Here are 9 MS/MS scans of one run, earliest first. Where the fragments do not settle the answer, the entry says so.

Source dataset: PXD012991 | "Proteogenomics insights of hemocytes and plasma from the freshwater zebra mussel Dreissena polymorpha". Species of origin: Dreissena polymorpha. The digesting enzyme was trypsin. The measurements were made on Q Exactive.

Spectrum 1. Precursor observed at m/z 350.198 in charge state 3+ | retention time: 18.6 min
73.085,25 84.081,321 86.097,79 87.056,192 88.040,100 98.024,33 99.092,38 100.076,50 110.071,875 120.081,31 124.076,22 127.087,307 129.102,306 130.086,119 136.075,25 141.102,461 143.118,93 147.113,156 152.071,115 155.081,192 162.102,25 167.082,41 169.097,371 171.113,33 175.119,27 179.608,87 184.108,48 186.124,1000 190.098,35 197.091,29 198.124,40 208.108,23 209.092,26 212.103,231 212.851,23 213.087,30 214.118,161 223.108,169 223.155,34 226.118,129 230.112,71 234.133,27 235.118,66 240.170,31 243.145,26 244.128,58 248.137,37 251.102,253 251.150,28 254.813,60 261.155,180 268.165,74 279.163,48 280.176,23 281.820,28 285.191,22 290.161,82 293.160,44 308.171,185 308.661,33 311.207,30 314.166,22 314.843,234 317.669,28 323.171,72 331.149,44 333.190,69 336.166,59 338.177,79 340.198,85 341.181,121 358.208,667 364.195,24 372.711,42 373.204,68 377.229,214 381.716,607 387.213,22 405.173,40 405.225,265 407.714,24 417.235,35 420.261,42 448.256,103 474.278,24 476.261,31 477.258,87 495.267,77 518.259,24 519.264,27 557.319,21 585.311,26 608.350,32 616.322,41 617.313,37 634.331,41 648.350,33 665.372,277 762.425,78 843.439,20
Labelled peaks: a2 at 186.124, imm. H at 110.071, y3 at 358.208, y7^2 at 381.716, int(AP-CO) at 141.102, int(AP) at 169.097, imm. K-NH3 at 84.081, int(PG-CO) at 127.087, y1-H2O at 129.102, y6 at 665.372, int(PGLH) at 405.225, int(PN) at 212.103, a1 at 87.056, int(PG) at 155.081, int(GLH) at 308.171, y2 at 261.155, b2 at 214.118, y1 at 147.113, int(APG) at 226.118, y3-NH3 at 341.181, y1-NH3 at 130.086, int(VA-CO) at 143.118, y4-H2O at 477.258, y3^2 at 179.608, y3-H2O at 340.198, imm. L/I at 86.097, y7 at 762.425, y4 at 495.267, int(VAP) at 268.165, y6^2 at 333.190, y7-NH3^2 at 373.204, int(HP) at 235.118, y7^3 at 254.813, y2-NH3 at 244.128, int(PN-CO) at 184.108, int(PGLHPN) at 616.322, y4^2 at 248.137, y8^2 at 417.235, int(LH-CO) at 223.155, y6-NH3 at 648.350, int(VA) at 171.113, y5 at 608.350, b2-NH3 at 197.091, int(LH) at 251.150, y2-H2O at 243.145, b4-H2O at 364.195
Proposed sequence: NVAPGLHPNK isolated at M+2 [firm]
Intensity explained: 75% | Protein: Dermatopontin (DPMN_014567, A0A9D4N9X5) | Taxon: Dreissena polymorpha | Observed mass: 1047.572 Da (M+2 peak)

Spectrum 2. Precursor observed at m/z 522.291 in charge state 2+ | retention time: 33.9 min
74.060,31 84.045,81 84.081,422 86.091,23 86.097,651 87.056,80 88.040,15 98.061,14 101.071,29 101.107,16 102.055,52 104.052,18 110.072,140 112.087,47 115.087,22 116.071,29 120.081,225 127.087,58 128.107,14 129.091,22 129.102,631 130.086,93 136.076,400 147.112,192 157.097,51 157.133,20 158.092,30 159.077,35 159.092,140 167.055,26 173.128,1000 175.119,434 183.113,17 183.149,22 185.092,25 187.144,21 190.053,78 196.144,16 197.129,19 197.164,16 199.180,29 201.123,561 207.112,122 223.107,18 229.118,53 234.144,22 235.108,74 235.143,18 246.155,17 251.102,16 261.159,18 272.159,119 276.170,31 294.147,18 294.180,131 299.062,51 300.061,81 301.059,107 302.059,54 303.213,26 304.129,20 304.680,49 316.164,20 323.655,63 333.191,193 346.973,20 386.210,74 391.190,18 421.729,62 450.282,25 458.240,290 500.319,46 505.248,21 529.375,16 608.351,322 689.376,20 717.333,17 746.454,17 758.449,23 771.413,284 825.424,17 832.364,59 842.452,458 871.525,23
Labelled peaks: a2 at 173.128, imm. L/I at 86.097, b2 at 201.123, y7 at 842.452, y1 at 175.119, imm. K-NH3 at 84.081, imm. Y at 136.076, y5 at 608.351, y6 at 771.413, imm. F at 120.081, int(AY-CO) at 207.112, b3 at 272.159, y6^2 at 386.210, int(AY) at 235.108, y7^2 at 421.729, y5^2 at 304.680, imm. R-NH3 at 112.087, int(SA) at 159.077, int(FK) at 276.170, y1-NH3 at 158.092, y2 at 303.213, y3 at 450.282, int(YS-CO) at 223.107, b2-H2O at 183.113, y7-NH3 at 825.424, imm. K at 101.107, int(YS) at 251.102
Proposed sequence: SLAYSAFKR isolated at M+1 [firm]
Intensity explained: 62% | Protein: Uncharacterized protein (DPMN_139111, A0A9D4G540) | Taxon: Dreissena polymorpha | Observed mass: 1042.567 Da (M+1 peak)

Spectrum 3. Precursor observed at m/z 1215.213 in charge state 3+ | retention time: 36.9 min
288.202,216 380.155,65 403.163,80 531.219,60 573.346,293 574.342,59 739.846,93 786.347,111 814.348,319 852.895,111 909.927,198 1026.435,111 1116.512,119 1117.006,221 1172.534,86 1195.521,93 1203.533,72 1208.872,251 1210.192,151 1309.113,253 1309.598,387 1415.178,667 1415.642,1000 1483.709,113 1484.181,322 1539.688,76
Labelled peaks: y23^2 at 1415.642, y21^2 at 1309.598, y24^2 at 1484.181, b6 at 814.348, y4 at 573.346, y18^2 iso1 at 1117.006, y2 at 288.202, y15^2 at 909.927, y18^2 at 1116.512, y14^2 at 852.895, b8 at 1026.435, y12^2 at 739.846, y19-NH3^2 at 1172.534, b3-H2O at 403.163, y25-NH3^2 at 1539.688, b4-H2O at 531.219
Proposed sequence: EYQQQHPDKQ[Deamidated]EHFENPENAYENQADRELR [tentative] / EYQQQHPDKQEHFEN[Deamidated]PENAYENQADRELR [speculative] / EYQQQHPDKQEHFENPENAYENQADRELR isolated at M+1 [speculative]
Observed mass: 3642.617 Da

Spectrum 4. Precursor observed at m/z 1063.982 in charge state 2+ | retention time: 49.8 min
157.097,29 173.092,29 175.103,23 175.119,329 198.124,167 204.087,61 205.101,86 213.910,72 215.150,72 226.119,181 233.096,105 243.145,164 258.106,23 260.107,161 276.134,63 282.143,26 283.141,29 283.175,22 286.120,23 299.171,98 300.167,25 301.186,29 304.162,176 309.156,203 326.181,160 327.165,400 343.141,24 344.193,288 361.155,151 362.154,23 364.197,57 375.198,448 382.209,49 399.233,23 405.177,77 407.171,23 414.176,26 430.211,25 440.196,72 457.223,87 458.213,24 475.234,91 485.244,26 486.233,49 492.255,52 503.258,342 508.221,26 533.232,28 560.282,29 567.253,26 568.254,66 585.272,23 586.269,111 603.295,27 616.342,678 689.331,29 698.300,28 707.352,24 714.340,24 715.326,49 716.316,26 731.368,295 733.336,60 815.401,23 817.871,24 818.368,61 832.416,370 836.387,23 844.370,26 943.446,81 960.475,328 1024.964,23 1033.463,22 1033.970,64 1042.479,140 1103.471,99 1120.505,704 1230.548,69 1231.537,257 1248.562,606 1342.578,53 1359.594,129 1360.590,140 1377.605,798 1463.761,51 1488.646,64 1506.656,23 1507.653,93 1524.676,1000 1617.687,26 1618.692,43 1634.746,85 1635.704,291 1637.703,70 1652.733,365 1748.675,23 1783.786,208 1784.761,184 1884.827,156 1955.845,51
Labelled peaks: y12 at 1524.676, y11 at 1377.605, y9 at 1120.505, y5 at 616.342, y10 at 1248.562, y3 at 375.198, b3-NH3 at 327.165, y7 at 832.416, y13 at 1652.733, y4 at 503.258, y1 at 175.119, y8 at 960.475, y6 at 731.368, y13-NH3 at 1635.704, b3 at 344.193, y10-NH3 at 1231.537, y14 at 1783.786, b2-NH3 at 226.119, y2 at 304.162, b2 at 243.145, int(MQ) at 260.107, b3-H2O at 326.181, y15 at 1884.827, int(TMQ) at 361.155, y11-NH3 at 1360.590, y11-H2O at 1359.594, b5-NH3 at 586.269, int(TM) at 233.096, y9-NH3 at 1103.471, y12-NH3 at 1507.653, b4 at 475.234, b4-H2O at 457.223, int(TM-CO) at 205.101, y8-NH3 at 943.446, int(QFE) at 405.177, a2 at 215.150, y10-H2O at 1230.548, int(QF) at 276.134, b6-NH3 at 733.336, y16 at 1955.845, y4-NH3 at 486.233, int(AT) at 173.092, int(QFEQ) at 533.232, b5 at 603.295, y4-H2O at 485.244, int(TMQF) at 508.221, y13-H2O^2 at 817.871, y6-NH3 at 714.340, int(TMQ-H2O) at 343.141, int(MQF) at 407.171, y12-H2O at 1506.656, int(EQ) at 258.106
Proposed sequence: K[Carbamyl]ATMQFEQC[Carbamidomethyl]QTDLQAER [good]
Intensity explained: 81% | Protein: Myosin motor domain-containing protein (DPMN_026642, A0A9D4RDQ0) | Taxon: Dreissena polymorpha | Observed mass: 2125.949 Da

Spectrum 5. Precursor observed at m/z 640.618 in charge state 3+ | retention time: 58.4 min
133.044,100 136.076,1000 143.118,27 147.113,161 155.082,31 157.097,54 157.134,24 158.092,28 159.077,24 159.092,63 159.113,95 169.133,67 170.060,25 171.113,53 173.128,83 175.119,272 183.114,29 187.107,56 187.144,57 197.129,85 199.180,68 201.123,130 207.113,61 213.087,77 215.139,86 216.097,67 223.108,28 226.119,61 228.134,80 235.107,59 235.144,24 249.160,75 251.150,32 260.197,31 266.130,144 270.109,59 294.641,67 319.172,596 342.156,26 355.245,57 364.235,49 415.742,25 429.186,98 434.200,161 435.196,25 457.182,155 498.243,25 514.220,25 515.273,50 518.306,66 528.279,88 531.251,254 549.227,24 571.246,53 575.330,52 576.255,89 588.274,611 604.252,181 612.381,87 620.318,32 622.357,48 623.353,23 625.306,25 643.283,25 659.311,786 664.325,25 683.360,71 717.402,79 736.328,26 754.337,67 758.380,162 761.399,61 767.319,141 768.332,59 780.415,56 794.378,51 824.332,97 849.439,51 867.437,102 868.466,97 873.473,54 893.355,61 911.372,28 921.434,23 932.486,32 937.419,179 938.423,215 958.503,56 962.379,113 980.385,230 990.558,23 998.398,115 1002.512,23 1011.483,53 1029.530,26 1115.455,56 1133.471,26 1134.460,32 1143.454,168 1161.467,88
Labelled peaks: imm. Y at 136.076, y7 at 659.311, y6 at 588.274, y3 at 319.172, y1 at 175.119, y5 at 531.251, b9-H2O at 980.385, b5 at 604.252, b10-H2O at 1143.454, y8 at 758.380, y4 at 434.200, b4 at 457.182, y5^2 at 266.130, b6 at 767.319, b9 at 998.398, a4 at 429.186, b7 at 824.332, a5 at 576.255, b10 at 1161.467, int(VAG) at 228.134, int(PD) at 213.087, y6^2 at 294.641, int(AGP) at 226.119, b8-H2O at 893.355, int(GPD) at 270.109, a2 at 235.107, y6-NH3 at 571.246, int(VA) at 171.113, int(GP) at 155.082, y1-NH3 at 158.092, b8 at 911.372, int(VA-CO) at 143.118, a10 at 1133.471, int(FGH) at 342.156
Proposed sequence: DFGHFYGSSYVAGPDGSR isolated at M+1 [firm]
Intensity explained: 61% | Protein: Beta-ureidopropionase (DPMN_001585, A0A9D4RQZ1) | Taxon: Dreissena polymorpha | Observed mass: 1918.832 Da (M+1 peak)

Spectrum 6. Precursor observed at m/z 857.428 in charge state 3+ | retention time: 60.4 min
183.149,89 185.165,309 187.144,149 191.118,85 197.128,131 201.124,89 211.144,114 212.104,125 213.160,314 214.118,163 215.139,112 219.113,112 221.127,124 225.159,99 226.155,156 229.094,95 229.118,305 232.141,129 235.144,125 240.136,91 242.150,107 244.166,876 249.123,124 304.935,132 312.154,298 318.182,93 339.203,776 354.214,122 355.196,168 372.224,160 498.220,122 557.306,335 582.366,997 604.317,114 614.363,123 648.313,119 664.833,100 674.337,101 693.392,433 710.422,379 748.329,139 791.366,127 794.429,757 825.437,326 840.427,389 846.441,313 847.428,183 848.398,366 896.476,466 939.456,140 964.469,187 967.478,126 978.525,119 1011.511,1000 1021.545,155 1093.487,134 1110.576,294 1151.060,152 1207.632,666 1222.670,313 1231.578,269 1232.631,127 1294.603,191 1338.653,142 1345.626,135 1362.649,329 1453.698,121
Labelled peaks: y9 at 1011.511, y5 at 582.366, y2 at 244.166, int(QPL) at 339.203, y11 at 1207.632, y8 at 896.476, y6-NH3 at 693.392, y6 at 710.422, b14 at 1362.649, y7 at 825.437, int(IV) at 213.160, int(IV-CO) at 185.165, int(PVD) at 312.154, y10 at 1110.576, y3-NH3 at 355.196, int(VN) at 214.118, y3 at 372.224, y2-H2O at 226.155, y12 at 1338.653, b14-NH3 at 1345.626, int(PV) at 197.128, int(GPG) at 212.104, int(PVDAD) at 498.220, y3-H2O at 354.214, y13 at 1453.698, y11^2 at 604.317, int(PL) at 211.144, int(LQ) at 242.150, int(PL-CO) at 183.149
Proposed sequence: GIVNGPGGEHVVDMPVDADQPLQPK isolated at M+1 [fair] / GIVN[Deamidated]GPGGEHVVDMPVDADQPLQPK [speculative]
Protein: C2 domain-containing protein (DPMN_167855, A0A9D4EZK8) | Taxon: Dreissena polymorpha | Observed mass: 2569.262 Da (M+1 peak)

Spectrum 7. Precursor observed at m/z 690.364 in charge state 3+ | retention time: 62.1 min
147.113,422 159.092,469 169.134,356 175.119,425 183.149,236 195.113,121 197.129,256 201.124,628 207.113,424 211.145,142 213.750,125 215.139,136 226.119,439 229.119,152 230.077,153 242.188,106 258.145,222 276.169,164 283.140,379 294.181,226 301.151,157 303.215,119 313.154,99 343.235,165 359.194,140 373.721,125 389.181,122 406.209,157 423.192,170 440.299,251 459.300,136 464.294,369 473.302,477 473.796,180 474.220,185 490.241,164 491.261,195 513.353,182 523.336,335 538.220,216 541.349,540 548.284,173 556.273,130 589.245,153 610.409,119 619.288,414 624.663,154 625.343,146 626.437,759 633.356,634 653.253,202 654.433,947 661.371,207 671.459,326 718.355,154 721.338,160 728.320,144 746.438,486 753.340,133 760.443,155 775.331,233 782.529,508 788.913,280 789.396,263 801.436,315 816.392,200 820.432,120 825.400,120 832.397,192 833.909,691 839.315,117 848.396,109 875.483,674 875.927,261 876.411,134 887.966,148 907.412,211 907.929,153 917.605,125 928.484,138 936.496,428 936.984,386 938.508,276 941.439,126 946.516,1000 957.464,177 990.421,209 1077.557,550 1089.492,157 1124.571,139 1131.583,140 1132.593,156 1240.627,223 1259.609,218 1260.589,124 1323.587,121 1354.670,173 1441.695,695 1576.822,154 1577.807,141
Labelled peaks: imm. W at 159.092, y17^2 at 936.496, y1 at 175.119, a2 at 169.134, y8 at 801.436, y14^2 at 788.913, y9 at 938.508, b2 at 197.129, b3 at 294.181, b3-H2O at 276.169, y14 at 1576.822, y17^3 at 624.663, y16^2 at 887.966, y10 at 1124.571, b15-NH3^2 at 825.400
Proposed sequence: VPPPTPINQWHGGVWVGAR isolated at M+1 [speculative] / VPPPTPIN[Deamidated]QWHGGVWVGAR [speculative] / VPPPTPINQ[Deamidated]WHGGVWVGAR [speculative]
Observed mass: 2068.070 Da (M+1 peak)

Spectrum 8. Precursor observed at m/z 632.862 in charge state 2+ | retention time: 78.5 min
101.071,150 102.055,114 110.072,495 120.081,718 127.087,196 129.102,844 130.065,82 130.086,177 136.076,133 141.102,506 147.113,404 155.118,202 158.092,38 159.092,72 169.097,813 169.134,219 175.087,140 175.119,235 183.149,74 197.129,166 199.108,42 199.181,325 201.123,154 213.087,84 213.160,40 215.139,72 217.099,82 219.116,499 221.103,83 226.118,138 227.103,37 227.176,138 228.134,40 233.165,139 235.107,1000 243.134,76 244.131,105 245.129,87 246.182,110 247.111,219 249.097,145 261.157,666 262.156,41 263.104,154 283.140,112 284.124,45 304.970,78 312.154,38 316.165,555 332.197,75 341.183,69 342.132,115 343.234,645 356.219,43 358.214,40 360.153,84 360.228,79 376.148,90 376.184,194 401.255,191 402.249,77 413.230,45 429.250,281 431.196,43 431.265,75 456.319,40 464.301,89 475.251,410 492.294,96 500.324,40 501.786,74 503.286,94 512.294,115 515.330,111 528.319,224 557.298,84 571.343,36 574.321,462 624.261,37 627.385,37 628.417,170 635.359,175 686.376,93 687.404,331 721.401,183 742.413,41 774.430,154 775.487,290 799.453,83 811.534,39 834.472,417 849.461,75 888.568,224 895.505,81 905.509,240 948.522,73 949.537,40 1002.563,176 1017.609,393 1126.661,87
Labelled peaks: imm. F at 120.081, a2 at 219.116, y8 at 1017.609, y6 at 775.487, y1 at 175.119, y7 at 888.568, b2 at 247.111, y5 at 628.417, imm. Q at 101.071, imm. E at 102.055, y4 at 515.330, y3 at 402.249, y1-NH3 at 158.092, b3-CH4SO at 312.154
Proposed sequence: M[Oxidation]VELFLIQVR isolated at M+1 [good]
Intensity explained: 18% | Protein: Phospholipase B-like (DPMN_083818, A0A9D4BIT9) | Taxon: Dreissena polymorpha | Observed mass: 1263.709 Da (M+1 peak)

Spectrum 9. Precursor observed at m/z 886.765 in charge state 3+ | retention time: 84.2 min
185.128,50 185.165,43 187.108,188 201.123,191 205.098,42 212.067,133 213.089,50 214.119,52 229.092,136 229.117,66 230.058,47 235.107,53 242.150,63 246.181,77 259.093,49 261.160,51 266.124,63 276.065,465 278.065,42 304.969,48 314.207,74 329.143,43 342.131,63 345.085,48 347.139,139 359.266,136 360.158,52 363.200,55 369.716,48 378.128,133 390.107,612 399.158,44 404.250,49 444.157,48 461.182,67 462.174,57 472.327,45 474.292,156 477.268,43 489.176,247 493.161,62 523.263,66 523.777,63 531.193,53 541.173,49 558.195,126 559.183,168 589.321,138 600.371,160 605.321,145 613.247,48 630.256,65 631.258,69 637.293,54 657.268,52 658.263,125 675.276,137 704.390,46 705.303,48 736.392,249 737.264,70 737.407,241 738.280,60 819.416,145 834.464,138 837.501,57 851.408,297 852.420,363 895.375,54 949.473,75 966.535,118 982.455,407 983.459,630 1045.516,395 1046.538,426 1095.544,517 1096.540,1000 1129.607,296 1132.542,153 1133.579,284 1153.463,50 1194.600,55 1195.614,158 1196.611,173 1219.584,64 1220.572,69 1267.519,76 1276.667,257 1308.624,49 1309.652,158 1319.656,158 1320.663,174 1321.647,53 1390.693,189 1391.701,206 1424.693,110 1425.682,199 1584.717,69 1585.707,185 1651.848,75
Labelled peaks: y9 at 1045.516, b2 at 201.123, y10 at 1132.542, y7 at 819.416, y5 at 605.321, b3 at 314.207, y22-NH3^2 at 1220.572, y9^2 at 523.263, y11 at 1219.584, y3 at 363.200, y6 at 704.390, b4 at 477.268
Proposed sequence: SLLYLAQGVFGEC[Carbamidomethyl]SSPEDVLETSR isolated at M+1 [good]
Intensity explained: 10% | Protein: Uncharacterized protein (DPMN_118002, A0A9D4JL97) | Taxon: Dreissena polymorpha | Observed mass: 2657.273 Da (M+1 peak)